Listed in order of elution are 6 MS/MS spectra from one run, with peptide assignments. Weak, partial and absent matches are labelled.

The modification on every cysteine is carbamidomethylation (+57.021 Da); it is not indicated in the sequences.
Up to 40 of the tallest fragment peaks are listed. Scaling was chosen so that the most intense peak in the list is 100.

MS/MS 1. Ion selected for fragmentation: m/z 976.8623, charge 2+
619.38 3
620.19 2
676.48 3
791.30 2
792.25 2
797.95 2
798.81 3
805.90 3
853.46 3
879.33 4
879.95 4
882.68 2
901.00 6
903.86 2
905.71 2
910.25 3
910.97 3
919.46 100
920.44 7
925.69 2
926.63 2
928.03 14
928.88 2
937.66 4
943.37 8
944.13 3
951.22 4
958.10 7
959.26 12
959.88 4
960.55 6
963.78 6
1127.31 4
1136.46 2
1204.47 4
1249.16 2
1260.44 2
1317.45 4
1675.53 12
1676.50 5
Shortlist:
  QLQHGEDEDS[Phospho]DNEDNK | 90%
Matched intensity: 57%
Assigned peaks: y5+ = 619.38 | b8+ = 937.66 | y9-H2O+ = 1127.31 | b6-NH3+ = 676.48 | b7-NH3+ = 791.30 | b8-H2O+ = 919.46 | b11-NH3+ = 1317.45 | b14-NH3+ = 1675.53 | prec-H3PO4++ = 928.03 | b14-NH3+ M+1 = 1676.50

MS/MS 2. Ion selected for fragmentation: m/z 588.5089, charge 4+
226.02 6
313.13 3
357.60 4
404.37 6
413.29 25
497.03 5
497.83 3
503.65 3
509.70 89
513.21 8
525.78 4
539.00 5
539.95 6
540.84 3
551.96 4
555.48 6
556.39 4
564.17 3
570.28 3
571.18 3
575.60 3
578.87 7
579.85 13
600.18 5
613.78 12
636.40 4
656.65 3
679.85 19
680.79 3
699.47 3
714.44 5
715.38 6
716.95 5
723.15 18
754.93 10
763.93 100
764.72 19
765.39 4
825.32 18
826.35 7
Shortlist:
  LAAGAESPQPASGNS[Phospho]PSEDDRSK | 60%
  LAAGAESPQPASGNSPSEDDRS[Phospho]K | 25%
  LAAGAESPQPASGNSPS[Phospho]EDDRSK | 10%
Positional isomers that this scan does not fully resolve.
Assigned peaks, assuming the first: y11++ = 636.40 | y12++ +S = 679.85 | y14++ +PA = 763.93 | y14+++ = 509.70 | y17+++ +SPQ = 613.78 | y21+++ = 723.15 | b4+ = 313.13 | b6+ +AE = 513.21 | b7+ +S = 600.18 | b9+ +PQ = 825.32 | b9++ = 413.29 | y14-H2O++ = 754.93 | b9+ M+1 = 826.35

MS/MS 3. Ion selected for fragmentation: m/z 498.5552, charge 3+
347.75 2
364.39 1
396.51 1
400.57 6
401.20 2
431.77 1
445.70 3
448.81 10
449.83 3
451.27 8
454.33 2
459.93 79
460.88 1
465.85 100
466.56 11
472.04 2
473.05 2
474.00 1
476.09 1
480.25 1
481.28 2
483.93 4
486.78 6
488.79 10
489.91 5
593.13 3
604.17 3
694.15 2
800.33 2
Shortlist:
  S[Phospho]PEAQTPVQEEAK | 90%
Matched intensity: 45%
Assigned peaks: y5+ = 604.17 | y7++ +PV = 400.57 | y8++ +T = 451.27 | b5+ = 593.13 | b8++ +TPV = 445.70 | prec-H3PO4+++ = 465.85

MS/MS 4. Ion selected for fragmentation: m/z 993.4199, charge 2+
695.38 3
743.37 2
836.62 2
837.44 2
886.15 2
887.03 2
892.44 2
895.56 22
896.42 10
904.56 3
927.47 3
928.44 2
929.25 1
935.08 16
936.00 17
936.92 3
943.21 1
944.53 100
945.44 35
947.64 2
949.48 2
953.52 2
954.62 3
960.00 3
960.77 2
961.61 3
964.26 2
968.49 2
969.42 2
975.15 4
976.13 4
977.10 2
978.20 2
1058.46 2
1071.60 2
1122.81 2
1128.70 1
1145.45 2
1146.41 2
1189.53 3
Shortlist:
  IASETHS[Phospho]EGSEYEELPK | 20%
  IASETHSEGS[Phospho]EYEELPK | 15%
  IAS[Phospho]ETHSEGSEYEELPK | 10%
  IASET[Phospho]HSEGSEYEELPK | 5%
  anything else | 50%
Positional isomers that this scan does not fully resolve.
Assigned peaks, assuming the first: b8+ = 935.08 | prec-H3PO4++ = 944.53

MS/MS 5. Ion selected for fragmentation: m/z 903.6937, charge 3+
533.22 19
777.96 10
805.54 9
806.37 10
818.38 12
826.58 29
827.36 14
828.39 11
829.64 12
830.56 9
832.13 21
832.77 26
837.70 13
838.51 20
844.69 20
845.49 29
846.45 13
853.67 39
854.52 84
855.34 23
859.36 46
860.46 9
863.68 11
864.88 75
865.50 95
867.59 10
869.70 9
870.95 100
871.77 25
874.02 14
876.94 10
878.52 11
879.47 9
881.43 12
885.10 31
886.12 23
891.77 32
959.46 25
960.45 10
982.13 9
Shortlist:
  RDGVEDGDS[Phospho]QGDGSS[Phospho]QPDTISIASR | 20%
  RDGVEDGDSQGDGS[Phospho]S[Phospho]QPDTISIASR | 15%
  RDGVEDGDS[Phospho]QGDGS[Phospho]SQPDTISIASR | 10%
  anything else | 55%
Positional isomers that this scan does not fully resolve.
Assigned peaks, assuming the first: y5+ = 533.22 | y9+ = 959.46 | prec-H3PO4+++ = 870.95 | y9+ M+1 = 960.45

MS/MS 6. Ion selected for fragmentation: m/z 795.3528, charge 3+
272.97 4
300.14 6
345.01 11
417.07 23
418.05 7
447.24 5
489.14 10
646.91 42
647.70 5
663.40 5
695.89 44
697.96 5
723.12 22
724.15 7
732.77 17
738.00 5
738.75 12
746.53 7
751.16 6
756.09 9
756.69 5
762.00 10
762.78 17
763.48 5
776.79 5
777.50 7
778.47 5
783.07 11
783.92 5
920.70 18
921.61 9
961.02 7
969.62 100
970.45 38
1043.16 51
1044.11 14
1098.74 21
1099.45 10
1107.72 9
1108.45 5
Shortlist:
  GIEFPM[Oxidation]ADLDALS[Phospho]PIHT[Phospho]PQR | 90%
Matched intensity: 53%
Assigned peaks: y11++ = 697.96 | y16++ = 969.62 | y16+++ = 646.91 | y17++ +F = 1043.16 | y17+++ = 695.89 | y18++ +E = 1107.72 | y18+++ = 738.75 | b3+ +GIE = 300.14 | b4+ +F = 447.24 | b14++ = 777.50 | y18-H2O++ = 1098.74 | y16-H3PO4++ or y15++ = 920.70

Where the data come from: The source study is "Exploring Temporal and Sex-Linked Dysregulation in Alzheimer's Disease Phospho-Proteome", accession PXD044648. Species: Mus musculus. Global hippocampal phosphoproteome profiling of the 5XFAD familial Alzheimer's disease mouse model versus wild-type mice across three ages (three, six and nine months) with equal numbers of males and females. These runs belong to the nine-month time point. Conditions of this sample: material: hippocampus; time: 9 months of age; extract: TiO2-enriched phosphopeptides. The protein sample was treated with trypsin for digestion. How were the spectra acquired? On LTQ Orbitrap Elite, using CID. Expect fragment mass errors of up to 0.5 m/z.